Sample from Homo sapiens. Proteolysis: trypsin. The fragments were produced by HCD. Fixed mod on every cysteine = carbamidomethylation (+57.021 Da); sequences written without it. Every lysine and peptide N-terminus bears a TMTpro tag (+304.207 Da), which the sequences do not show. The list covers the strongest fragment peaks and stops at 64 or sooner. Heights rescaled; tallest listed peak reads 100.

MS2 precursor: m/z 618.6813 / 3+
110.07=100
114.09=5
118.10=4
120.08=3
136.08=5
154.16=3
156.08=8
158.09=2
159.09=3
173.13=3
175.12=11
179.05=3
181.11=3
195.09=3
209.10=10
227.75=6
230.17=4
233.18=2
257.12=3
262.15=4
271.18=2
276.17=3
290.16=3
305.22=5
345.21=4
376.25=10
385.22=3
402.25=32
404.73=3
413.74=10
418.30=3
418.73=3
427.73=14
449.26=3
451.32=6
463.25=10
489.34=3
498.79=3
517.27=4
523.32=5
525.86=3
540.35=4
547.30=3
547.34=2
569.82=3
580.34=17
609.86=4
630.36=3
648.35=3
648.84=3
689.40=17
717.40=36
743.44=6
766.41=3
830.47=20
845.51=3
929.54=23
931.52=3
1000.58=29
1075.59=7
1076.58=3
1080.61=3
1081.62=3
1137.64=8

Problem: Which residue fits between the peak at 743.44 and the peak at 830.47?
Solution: A residue mass of 87.03, that of serine (S), matches the observed gap of 87.03.

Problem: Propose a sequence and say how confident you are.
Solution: AFGHHAVSLLDGGLR - 99%

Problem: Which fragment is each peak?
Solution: 110.07 immonium H; 120.08 immonium F; 158.09 y1-NH3; 175.12 y1; 181.11 internal-HA-CO; 195.09 internal-GH; 209.10 internal-HA; 271.18 y2-NH3; 305.22 intact tag; 376.25 b1; 385.22 y4-NH3; 402.25 y4; 418.73 b5-H2O²⁺; 427.73 b5²⁺; 463.25 b6²⁺; 517.27 y5; 523.32 b2; 547.30 b8-H2O²⁺; 580.34 b3; 630.36 y6; 689.40 a4; 717.40 b4; 743.44 y7; 830.47 y8; 929.54 y9; 1000.58 y10; 1137.64 y11

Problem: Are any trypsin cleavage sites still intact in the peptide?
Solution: No.